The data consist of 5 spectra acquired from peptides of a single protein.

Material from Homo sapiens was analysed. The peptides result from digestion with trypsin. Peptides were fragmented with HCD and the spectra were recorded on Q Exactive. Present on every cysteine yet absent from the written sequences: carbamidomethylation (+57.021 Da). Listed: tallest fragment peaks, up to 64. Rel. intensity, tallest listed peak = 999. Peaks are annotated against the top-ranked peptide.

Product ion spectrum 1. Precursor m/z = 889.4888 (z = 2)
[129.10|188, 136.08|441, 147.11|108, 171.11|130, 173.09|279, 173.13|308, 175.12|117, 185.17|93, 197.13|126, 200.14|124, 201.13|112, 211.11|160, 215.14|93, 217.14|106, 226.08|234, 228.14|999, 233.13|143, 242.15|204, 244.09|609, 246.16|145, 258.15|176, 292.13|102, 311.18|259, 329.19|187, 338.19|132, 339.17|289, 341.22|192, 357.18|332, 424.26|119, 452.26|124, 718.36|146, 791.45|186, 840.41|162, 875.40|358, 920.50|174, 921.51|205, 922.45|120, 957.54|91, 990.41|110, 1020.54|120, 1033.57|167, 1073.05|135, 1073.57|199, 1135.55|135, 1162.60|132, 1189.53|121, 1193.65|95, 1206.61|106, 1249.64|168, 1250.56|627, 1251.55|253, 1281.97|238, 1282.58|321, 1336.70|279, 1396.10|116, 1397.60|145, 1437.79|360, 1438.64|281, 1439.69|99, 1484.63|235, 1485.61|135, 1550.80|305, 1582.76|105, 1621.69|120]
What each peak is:
ion	m/z
y(1)-H2O	129.10
y(1)	147.11
a(2)	200.14
b(2)-NH3	211.11
b(2)	228.14
b(3)	341.22
b(4)-H2O	424.26
y(7)	791.45
y(8)	920.50
y(9)	1033.57
y(11)	1249.64
y(12)	1336.70
y(14)	1550.80
Candidate sequences:
1) VQLTSSELESTLETLK - 99%

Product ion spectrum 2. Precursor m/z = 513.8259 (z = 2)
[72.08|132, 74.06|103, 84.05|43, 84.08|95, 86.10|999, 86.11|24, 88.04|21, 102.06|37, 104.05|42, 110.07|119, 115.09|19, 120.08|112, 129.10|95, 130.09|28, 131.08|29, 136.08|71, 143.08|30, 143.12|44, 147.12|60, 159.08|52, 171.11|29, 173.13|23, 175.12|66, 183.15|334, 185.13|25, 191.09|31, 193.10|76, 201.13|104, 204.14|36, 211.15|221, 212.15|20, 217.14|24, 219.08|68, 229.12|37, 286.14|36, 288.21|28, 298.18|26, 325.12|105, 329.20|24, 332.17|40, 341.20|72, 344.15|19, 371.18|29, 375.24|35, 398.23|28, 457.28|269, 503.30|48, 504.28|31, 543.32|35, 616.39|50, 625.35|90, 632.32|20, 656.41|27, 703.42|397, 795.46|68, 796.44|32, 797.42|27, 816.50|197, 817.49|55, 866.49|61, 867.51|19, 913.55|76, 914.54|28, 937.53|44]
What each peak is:
ion	m/z
imm Q-NH3	84.05
imm L/I	86.10
internal IS-CO	173.13
y(1)	175.12
a(2)	183.15
internal IS	201.13
b(2)	211.15
b(2)+i	212.15
y(2)	288.21
internal PIS	298.18
y(3)	375.24
y(8)^2	457.28
y(4)	503.30
y(5)	616.39
y(6)	703.42
y(7)	816.50
y(8)	913.55
Candidate sequences:
1) LPISLQSIR - 99%

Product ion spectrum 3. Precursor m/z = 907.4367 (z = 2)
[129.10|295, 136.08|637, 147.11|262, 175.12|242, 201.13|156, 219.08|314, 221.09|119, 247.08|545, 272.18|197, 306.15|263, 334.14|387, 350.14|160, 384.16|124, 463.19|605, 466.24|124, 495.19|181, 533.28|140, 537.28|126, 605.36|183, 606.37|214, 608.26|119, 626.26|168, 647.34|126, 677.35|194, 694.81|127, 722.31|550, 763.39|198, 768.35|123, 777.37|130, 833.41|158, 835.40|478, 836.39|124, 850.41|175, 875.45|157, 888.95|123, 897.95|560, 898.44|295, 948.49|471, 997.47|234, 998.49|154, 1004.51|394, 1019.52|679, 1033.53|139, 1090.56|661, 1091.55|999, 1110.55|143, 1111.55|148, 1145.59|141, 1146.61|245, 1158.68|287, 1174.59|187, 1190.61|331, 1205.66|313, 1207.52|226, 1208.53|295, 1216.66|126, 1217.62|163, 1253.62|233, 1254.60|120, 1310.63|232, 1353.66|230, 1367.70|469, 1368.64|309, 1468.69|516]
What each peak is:
ion	m/z
imm Y	136.08
y(1)	175.12
a(2)	219.08
b(2)	247.08
internal YAA	306.15
y(3)	495.19
y(4)	608.26
y(5)	722.31
y(6)	835.40
y(7)	948.49
y(8)	1019.52
y(9)	1090.56
y(10)	1253.62
y(11)	1310.63
y(13)	1468.69
Candidate sequences:
1) DMVTGGYAALINLCCR - 99%

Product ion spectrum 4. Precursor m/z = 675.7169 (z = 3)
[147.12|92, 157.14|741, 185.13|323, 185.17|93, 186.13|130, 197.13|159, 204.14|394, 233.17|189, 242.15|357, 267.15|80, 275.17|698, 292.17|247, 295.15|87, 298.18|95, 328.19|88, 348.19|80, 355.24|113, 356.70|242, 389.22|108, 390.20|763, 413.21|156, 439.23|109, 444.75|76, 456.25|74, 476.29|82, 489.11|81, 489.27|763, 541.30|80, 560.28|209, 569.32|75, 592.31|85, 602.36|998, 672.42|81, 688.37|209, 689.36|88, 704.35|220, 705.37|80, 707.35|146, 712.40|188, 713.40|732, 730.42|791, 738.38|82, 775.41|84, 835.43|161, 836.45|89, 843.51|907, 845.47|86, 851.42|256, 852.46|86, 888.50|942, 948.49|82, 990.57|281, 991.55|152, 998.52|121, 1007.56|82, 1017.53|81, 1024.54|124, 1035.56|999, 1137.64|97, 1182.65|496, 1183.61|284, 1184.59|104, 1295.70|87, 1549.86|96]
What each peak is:
ion	m/z
a(2)	157.14
b(2)	185.13
internal PV	197.13
y(2)	204.14
internal LQ	242.15
internal FF-CO	267.15
y(3)	275.17
internal YK	292.17
internal FF	295.15
b(6)-NH3^2	328.19
b(3)	348.19
internal LQL	355.24
y(7)-H2O^2	356.70
internal YKP	389.22
y(4)	390.20
internal PVTD	413.21
b(8)^2	444.75
internal QLVD	456.25
b(4)	476.29
y(5)	489.27
y(10)^2	569.32
y(6)	602.36
b(6)	672.42
y(7)-H2O	712.40
y(7)-NH3	713.40
y(7)	730.42
y(14)^2	775.41
y(8)	843.51
b(8)	888.50
y(9)	990.57
b(9)-H2O	1017.53
b(9)	1035.56
y(10)	1137.64
b(10)	1182.65
b(11)	1295.70
y(14)	1549.86
Candidate sequences:
1) AIYKPVTDFFLQLVDAGK - 99%

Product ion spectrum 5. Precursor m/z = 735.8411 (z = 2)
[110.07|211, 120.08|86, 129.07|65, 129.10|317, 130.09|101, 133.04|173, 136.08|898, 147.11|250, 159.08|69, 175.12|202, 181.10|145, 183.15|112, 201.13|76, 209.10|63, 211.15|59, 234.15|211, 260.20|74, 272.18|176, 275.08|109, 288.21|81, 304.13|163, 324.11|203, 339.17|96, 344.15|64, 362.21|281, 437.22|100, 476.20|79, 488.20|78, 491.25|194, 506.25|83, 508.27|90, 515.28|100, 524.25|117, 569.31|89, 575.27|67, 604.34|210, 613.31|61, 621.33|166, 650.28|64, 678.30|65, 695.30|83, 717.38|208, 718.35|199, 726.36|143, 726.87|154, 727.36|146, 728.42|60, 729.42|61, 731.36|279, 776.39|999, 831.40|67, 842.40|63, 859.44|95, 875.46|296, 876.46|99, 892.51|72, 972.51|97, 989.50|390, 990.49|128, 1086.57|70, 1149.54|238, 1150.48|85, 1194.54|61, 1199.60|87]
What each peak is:
ion	m/z
internal GA	129.07
y(1)-H2O	129.10
y(1)-NH3	130.09
imm C(cam)	133.04
imm Y	136.08
y(1)	147.11
b(2)	159.08
y(2)	234.15
internal CN	275.08
b(3)-H2O	304.13
y(4)	362.21
y(5)	491.25
y(11)^2	575.27
y(6)	604.34
b(6)	695.30
y(8)	776.39
y(9)	875.46
y(10)	989.50
y(11)	1149.54
Candidate sequences:
1) ASYCNVGDIEGASK - 99%

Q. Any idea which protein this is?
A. Leucine-rich PPR motif-containing protein, mitochondrial (LRPPRC, P42704).

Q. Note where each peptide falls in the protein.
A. ASYCNVGDIEGASK (205-218), LPISLQSIR (533-541), VQLTSSELESTLETLK (657-672), DMVTGGYAALINLCCR (708-723), AIYKPVTDFFLQLVDAGK (1249-1266).

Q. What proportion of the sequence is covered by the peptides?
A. 73 of 1394 residues, which is 5%.